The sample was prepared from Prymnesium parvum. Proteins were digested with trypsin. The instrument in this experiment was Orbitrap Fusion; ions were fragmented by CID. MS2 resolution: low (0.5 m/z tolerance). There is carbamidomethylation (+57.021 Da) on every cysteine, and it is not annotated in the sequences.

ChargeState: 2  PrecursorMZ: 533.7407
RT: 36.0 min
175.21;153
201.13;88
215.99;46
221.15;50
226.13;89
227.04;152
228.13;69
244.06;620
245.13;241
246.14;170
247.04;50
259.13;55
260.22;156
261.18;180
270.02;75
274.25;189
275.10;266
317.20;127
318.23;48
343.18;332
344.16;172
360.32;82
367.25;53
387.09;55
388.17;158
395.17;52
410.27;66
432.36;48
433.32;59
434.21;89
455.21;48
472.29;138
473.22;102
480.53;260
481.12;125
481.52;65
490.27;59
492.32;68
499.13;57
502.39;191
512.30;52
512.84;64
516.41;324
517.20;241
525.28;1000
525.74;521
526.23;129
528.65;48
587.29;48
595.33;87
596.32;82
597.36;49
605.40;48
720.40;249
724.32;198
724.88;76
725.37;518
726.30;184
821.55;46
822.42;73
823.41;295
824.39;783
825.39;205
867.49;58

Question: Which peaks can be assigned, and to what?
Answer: y(1) +R 175.21 | y(2) +A 246.14 | y(3) +A 317.20 | y(5) +DY 595.33 | y(6) +E 724.32 | y(7) +V 823.41 | b(2) +DQ 244.06 | b(3) +V 343.18 | b(4) +E 472.29 | b(5) +D 587.29 | b(2)-H2O 226.13 | b(2)-NH3 227.04 | b(4)-NH3 455.21

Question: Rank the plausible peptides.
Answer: DQVEDYAAR 99%

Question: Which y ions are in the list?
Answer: y1, y2, y3, y5, y6 and y7.

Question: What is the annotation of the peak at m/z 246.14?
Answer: Identity of m/z 246.14: y(2) - the last 2 residues (AR), charge 1+.